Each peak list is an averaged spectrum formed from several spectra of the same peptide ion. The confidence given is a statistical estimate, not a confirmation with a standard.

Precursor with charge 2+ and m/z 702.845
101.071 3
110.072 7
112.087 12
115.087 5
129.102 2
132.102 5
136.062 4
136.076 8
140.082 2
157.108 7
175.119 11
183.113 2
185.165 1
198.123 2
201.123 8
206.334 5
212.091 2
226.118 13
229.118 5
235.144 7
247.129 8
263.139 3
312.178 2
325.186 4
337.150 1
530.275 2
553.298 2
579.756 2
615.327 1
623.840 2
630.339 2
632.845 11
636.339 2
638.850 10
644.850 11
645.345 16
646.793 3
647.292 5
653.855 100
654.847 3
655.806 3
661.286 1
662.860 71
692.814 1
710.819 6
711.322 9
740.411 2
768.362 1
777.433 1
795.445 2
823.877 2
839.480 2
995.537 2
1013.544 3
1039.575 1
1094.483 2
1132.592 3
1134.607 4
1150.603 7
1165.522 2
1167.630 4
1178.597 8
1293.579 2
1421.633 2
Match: REMLPLVSS(ph)HR
Reliability: possible
Could also be: REMLPLVS(ph)SHR - possible
Interpreted peaks under the best match: 653.86 prec-H3PO4²⁺, 112.09 imm. R-NH3, 175.12 y1, 1150.60 y10-H3PO4, 157.11 y1-H2O, 110.07 imm. H, 1132.59 b10-H3PO4, 839.48 b7, 995.54 b9-H3PO4, 530.28 b4, 312.18 y2, 740.41 b6, 777.43 y7-H3PO4

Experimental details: Taxonomy: Escherichia coli. The fragmentation method was HCD.